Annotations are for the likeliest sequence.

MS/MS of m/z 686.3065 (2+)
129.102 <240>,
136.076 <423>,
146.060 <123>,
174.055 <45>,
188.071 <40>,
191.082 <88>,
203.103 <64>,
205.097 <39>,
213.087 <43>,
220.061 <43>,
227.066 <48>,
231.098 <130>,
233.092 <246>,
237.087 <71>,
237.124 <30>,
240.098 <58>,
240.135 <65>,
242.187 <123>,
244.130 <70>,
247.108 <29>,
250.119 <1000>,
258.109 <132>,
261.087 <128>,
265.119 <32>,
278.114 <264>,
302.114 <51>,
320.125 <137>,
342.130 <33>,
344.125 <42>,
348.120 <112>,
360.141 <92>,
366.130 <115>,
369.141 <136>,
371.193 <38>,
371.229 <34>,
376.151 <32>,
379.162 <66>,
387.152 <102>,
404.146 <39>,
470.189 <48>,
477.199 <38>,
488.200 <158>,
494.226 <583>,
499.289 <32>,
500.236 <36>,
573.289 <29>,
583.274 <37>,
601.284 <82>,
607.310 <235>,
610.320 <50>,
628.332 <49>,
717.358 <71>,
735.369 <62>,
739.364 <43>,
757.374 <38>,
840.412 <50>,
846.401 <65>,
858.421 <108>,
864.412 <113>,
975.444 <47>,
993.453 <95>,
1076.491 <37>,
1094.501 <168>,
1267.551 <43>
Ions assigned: 237.087: y1, 366.130: y2, 494.226: y3, 607.310: y4, 735.369: y5, 864.412: y6, 993.453: y7, 1094.501: y8, 278.114: b2, 379.162: b3, 348.120: y2-H2O, 477.199: y3-NH3, 717.358: y5-H2O, 846.401: y6-H2O, 975.444: y7-H2O, 1076.491: y8-H2O, 261.087: b2-NH3, 250.119: a2, 203.103: internal TE-CO, 213.087: internal TE-H2O, 231.098: internal TE, 237.124: internal YT-CO, 240.098: internal EQ-H2O, 242.187: internal LK, 247.108: internal YT-H2O, 258.109: internal EQ, 265.119: internal YT, 342.130: internal TEE-H2O, 360.141: internal TEE, 369.141: internal EEQ-H2O, 371.193: internal EQL, 371.229: internal LKE, 387.152: internal EEQ, 488.200: internal TEEQ, 499.289: internal EQLK, 500.236: internal EEQL, 136.076: imm(Y)
Proposed peptide: NYTEEQLKEW(diox), 90%
PTMs: dioxidation on W10
Elemental formula: C60H86N14O23
Calculated monoisotopic mass: 1370.5990 Da
Precursor mass error: -0.4 ppm
Intensity explained: 72%
Bond coverage: 8 of 9
Species: Caenorhabditis elegans

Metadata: The sample was taken from Caenorhabditis elegans. The sample: strain: syp-4::ha(ie29); gfp::cosa-1(meIs8); genotype: HA-tagged SYP-4, GFP-tagged COSA-1; material: meiotic nuclei from germline; time: young adult (48 hours after L1); medium: peptone-enriched nematode growth medium with E. coli OP50; treatment: bait: anti-HA antibody (SYP-4::HA); extract: anti-HA immunoprecipitation, in-gel digestion. For digestion, chymotrypsin was used.